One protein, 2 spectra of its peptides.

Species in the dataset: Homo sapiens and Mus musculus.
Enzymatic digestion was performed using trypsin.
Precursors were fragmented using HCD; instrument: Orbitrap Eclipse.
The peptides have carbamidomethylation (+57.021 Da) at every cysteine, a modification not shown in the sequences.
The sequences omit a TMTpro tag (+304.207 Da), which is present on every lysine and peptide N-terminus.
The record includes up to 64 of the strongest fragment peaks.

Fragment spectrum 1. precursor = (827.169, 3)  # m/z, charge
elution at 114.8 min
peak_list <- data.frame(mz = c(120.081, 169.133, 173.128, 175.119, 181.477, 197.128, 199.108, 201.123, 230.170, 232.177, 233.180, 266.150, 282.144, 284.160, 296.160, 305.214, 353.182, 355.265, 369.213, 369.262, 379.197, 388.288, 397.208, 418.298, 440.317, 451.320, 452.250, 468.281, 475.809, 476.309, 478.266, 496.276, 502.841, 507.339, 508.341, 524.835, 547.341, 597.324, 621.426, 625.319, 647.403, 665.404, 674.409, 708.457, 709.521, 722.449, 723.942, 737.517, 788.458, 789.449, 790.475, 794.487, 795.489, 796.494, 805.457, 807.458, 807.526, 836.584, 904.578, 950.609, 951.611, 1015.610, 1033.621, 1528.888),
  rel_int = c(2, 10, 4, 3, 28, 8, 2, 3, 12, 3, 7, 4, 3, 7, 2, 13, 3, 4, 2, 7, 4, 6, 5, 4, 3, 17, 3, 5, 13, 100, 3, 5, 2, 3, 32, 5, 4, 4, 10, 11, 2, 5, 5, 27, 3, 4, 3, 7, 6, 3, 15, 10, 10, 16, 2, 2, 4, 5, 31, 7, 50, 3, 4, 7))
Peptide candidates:
1. KVDPPTTVEPVSLGK 0.99
Identified fragments: 451.320 y1+, 508.341 y2+, 621.426 y3+, 708.457 y4+, 807.526 y5+, 904.578 y6+, 1033.621 y7+, 1528.888 y12+, 737.517 b1+, 369.262 b1++, 836.584 b2+, 951.611 b3+, 476.309 b3++, 524.835 b4++, 674.409 b7++, 723.942 b8++, 788.458 b9++, 1015.610 y7-H2O+, 665.404 b7-H2O++, 709.521 a1+, 169.133 internal PV-CO, 173.128 internal TV-CO, 197.128 internal PV, 199.108 internal PT, 201.123 internal TV, 266.150 internal PVS-H2O, 284.160 internal PVS, 296.160 internal PPT, 397.208 internal PPTT, 496.276 internal PPTTV, 625.319 internal PPTTVE, 305.214 tag ion

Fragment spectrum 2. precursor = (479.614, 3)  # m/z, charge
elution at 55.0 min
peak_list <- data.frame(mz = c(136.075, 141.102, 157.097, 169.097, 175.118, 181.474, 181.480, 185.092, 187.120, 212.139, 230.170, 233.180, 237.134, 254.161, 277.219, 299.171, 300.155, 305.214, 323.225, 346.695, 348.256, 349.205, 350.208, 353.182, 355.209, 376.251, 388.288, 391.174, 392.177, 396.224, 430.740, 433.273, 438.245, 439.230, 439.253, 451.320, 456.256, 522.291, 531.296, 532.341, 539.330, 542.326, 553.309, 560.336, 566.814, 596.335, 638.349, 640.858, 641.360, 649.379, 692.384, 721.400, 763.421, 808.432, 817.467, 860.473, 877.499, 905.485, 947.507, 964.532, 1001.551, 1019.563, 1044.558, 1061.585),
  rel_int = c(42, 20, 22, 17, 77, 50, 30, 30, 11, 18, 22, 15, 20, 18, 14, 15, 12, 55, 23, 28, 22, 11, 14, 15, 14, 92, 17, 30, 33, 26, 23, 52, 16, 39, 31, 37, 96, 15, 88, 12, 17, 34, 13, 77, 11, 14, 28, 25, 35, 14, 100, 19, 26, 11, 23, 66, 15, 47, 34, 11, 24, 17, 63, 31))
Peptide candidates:
1. APSPAPRPPSR 0.99
Identified fragments: 175.118 y1+, 456.256 y4+, 355.209 y6++, 877.499 y8+, 439.253 y8++, 964.532 y9+, 1061.585 y10+, 531.296 y10++, 376.251 b1+, 560.336 b3+, 438.245 y4-H2O+, 439.230 y4-NH3+, 692.384 y6-NH3+, 346.695 y6-NH3++, 763.421 y7-NH3+, 860.473 y8-NH3+, 430.740 y8-NH3++, 947.507 y9-NH3+, 1044.558 y10-NH3+, 522.291 y10-H2O++, 542.326 b3-H2O+, 348.256 a1+, 532.341 a3+, 141.102 internal PA-CO, 157.097 internal PS-CO, 169.097 internal PA, 185.092 internal PS, 254.161 internal PR, 353.182 internal PSPA, 305.214 tag ion

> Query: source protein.
G protein-regulated inducer of neurite outgrowth 1 (Gprin1, Q3UNH4, Mus musculus).

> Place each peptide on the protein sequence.
KVDPPTTVEPVSLGK (601-615), APSPAPRPPSR (762-772).

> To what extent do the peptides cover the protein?
26 of its 932 residues (3%).